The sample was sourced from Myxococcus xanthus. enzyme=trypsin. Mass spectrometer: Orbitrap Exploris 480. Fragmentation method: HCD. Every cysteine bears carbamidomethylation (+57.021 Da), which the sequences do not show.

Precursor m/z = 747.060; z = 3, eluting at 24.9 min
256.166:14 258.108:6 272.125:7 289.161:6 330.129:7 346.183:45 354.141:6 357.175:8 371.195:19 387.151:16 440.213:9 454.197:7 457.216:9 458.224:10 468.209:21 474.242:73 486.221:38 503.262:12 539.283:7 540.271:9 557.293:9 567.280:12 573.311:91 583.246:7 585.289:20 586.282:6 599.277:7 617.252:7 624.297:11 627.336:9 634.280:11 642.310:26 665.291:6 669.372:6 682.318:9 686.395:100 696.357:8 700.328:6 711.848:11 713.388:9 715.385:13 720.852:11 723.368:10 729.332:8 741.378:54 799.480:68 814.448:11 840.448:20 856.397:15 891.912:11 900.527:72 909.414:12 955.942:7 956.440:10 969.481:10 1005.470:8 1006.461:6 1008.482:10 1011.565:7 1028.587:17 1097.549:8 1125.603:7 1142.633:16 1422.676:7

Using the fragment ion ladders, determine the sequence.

The precursor is at m/z 747.060, its charge is 3+, and its neutral mass is 2238.158 Da.

For the y series, read from the C-terminus and start from water plus a proton (19.018):
y2 289.161: +270.143 = a mass that would fit N + R
y3 346.183: +57.022 = G
y4 474.242: +128.059 = Q
y5 573.311: +99.069 = V
y6 686.395: +113.084 = L/I
y7 799.480: +113.085 = L/I
y8 900.527: +101.047 = T
y9 1028.587: +128.060 = Q
y10 1142.633: +114.046 = N
Difference between MH+ and the last y ion: 1096.53 = a gap, not read here

Beginning at a proton (1.007), read the b ions from the N-terminus:
b(n) 256.166: +255.159 = a mass that would fit R + V
b(n) 371.195: +115.029 = D
b(n) 486.221: +115.026 = D
b(n) 585.289: +99.068 = V
b(n) 642.310: +57.021 = G
b(n) 741.378: +99.068 = V
b(n) 840.448: +99.070 = V
b(n) 969.481: +129.033 = E
b(n) 1097.549: +128.068 = Q

From these steps alone: [255.159]DDVGVVEQNQTLLVQG[270.143]. L stands for leucine or isoleucine, which have the same mass.

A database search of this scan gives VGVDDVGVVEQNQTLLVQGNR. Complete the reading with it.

255.159 Da is VGV, whose residues add up to 255.158.
270.143 Da is NR, whose residues add up to 270.144.
The whole peptide comes to 2238.160 Da, against 2238.158 measured.

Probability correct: 99%
Annotated peaks:
ion	m/z
y2	289.161
y3	346.183
y4	474.242
y5	573.311
y6	686.395
y7	799.480
y8	900.527
y9	1028.587
y10	1142.633
b3	256.166
b4	371.195
b5	486.221
b6	585.289
b7	642.310
b8	741.378
b9	840.448
b10	969.481
b11	1097.549
y4-NH3	457.216
y6-NH3	669.372
y9-NH3	1011.565
y10-NH3	1125.603
y11-NH3^2	627.336
b5-H2O	468.209
b6-H2O	567.280
b7-H2O	624.297
b8-H2O	723.368
b14-H2O	1422.676
a5	458.224
a6	557.293
a8	713.388
int EQ	258.108
int GVD	272.125
int VDD	330.129
int VEQ	357.175
int GVDD	387.151